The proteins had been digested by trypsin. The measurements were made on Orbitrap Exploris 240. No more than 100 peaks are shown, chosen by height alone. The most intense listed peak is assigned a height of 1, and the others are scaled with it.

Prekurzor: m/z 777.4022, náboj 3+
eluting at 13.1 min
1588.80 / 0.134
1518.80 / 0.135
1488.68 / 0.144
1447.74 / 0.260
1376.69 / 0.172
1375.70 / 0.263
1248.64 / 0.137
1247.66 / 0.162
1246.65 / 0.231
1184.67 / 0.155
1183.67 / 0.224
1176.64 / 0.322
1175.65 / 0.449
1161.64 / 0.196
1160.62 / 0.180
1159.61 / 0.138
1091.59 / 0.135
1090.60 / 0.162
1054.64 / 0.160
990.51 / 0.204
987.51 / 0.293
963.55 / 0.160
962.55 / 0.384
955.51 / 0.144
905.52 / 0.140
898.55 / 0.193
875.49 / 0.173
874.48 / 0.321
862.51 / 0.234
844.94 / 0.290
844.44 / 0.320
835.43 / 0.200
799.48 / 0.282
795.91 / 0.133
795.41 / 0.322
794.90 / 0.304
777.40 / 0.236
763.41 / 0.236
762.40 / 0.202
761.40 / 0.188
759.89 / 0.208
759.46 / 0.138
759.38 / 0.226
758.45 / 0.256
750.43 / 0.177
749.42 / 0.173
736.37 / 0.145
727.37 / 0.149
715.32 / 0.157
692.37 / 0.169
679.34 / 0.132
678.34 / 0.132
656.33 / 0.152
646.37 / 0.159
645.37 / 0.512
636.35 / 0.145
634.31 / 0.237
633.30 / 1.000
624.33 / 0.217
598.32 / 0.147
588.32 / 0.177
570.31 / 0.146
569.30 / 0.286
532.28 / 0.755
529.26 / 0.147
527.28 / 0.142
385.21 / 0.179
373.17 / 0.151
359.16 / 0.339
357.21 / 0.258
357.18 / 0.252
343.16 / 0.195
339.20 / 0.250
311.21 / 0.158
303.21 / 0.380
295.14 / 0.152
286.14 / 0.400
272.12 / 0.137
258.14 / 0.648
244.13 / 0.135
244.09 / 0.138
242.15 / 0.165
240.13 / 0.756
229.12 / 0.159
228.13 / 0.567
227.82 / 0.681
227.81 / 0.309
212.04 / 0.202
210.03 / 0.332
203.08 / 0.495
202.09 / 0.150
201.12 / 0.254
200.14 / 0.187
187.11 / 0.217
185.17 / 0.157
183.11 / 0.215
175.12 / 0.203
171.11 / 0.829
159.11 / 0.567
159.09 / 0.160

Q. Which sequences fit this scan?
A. IGDIAWAAGDAQAQGFLLGATAGR - confident

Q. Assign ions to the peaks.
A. 159.09: immonium W, 171.11: b2, 175.12: y1, 242.15: int(LGA), 244.09: int(AGD), 244.13: int(ATA), 258.14: a3, 286.14: b3, 357.18: int(GDIA), 532.28: y6, 636.35: y13-H2O++, 645.37: y7, 646.37: y7 isotope, 727.37: b7, 758.45: y8, 759.46: y8 isotope, 777.40: prec+++, 905.52: y9, 962.55: y10, 963.55: y10 isotope, 1090.60: y11, 1161.64: y12
Likely co-fragmented peptide: GLSVGDIVAAAESGLDIKPGNAM[+15.9949]K (3+, m/z 777.07): 357.21: b4, 529.26: b6, 633.30: y6, 761.40: y7, 874.48: y8, 1159.61: y11, 1246.65: y12, 1588.80: y16